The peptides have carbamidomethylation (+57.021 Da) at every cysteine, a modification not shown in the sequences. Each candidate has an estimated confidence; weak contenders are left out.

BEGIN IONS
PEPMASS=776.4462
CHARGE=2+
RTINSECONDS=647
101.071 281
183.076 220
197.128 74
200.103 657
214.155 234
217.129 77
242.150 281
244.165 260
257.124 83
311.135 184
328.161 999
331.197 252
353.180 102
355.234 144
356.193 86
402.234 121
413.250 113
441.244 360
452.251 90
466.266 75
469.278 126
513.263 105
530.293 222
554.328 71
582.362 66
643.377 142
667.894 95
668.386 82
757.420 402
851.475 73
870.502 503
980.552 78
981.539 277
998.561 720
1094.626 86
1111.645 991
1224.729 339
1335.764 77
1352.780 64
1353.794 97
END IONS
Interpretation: AQQIIQLNIQASPK, almost certain, 99%
Modifications: none
Molecular formula: C68H118N20O21
Monoisotopic mass: 1550.8780 Da
Cleavages seen: 11 of 13
Observed mass: 1550.878 Da
Annotated peaks: {"244.165": "y2", "331.197": "y3", "402.234": "y4", "530.293": "y5", "643.377": "y6", "757.420": "y7", "870.502": "y8", "998.561": "y9", "1111.645": "y10", "1224.729": "y11", "1352.780": "y12", "200.103": "b2", "328.161": "b3", "441.244": "b4", "554.328": "b5", "513.263": "y5-NH3", "980.552": "y9-H2O", "981.539": "y9-NH3", "1094.626": "y10-NH3", "1335.764": "y12-NH3", "667.894": "y12-H2O++", "668.386": "y12-NH3++", "183.076": "b2-NH3", "311.135": "b3-NH3", "413.250": "a4", "214.155": "int. QI-CO", "242.150": "int. QI", "257.124": "int. QQ", "355.234": "int. QII", "356.193": "int. QLN", "469.278": "int. IQLN", "101.071": "imm Q", "1353.794": "y12 isotope"}

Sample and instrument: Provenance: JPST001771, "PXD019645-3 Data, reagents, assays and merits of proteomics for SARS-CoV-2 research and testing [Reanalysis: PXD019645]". Conditions of this sample: material: cells. The digesting enzyme was trypsin. MS/MS acquired on Orbitrap Fusion Lumos.